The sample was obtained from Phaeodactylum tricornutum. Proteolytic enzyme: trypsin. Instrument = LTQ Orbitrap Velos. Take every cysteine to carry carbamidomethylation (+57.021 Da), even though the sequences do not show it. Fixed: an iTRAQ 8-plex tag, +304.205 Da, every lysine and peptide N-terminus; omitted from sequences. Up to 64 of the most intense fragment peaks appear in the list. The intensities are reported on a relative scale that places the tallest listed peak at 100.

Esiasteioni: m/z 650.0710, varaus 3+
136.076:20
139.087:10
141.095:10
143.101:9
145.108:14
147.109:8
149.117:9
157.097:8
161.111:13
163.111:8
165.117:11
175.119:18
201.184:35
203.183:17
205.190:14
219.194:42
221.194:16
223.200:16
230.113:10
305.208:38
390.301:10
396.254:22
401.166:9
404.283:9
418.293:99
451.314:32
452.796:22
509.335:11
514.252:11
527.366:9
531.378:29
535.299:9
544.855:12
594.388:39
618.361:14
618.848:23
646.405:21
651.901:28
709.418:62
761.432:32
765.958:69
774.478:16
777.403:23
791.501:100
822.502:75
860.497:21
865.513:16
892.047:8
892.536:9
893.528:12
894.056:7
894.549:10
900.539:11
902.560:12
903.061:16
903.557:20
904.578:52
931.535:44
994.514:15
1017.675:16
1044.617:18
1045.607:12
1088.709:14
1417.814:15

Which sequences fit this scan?
- IIDDVAILPSKR - 0.99

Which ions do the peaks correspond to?
791.501 → y4
418.293 → b1
765.958 → y11^2
709.418 → y10^2
904.578 → y5
931.535 → b6
594.388 → y8^2
761.432 → b4
531.378 → b2
651.901 → y9^2
396.254 → y4^2
452.796 → y5^2
646.405 → b3
860.497 → b5
175.119 → y1
1044.617 → b7
774.478 → y4-NH3
1017.675 → y6
1417.814 → y10
1088.709 → y7
544.855 → y7^2
509.335 → y6^2
390.301 → a1
401.166 → int(DDVA)

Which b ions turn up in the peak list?
b1, b2, b3, b4, b5, b6 and b7.

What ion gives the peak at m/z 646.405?
m/z 646.405 is identified as b3, representing the first 3 residues (IID), charge 1+.

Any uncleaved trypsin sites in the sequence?
1 skipped, after K11.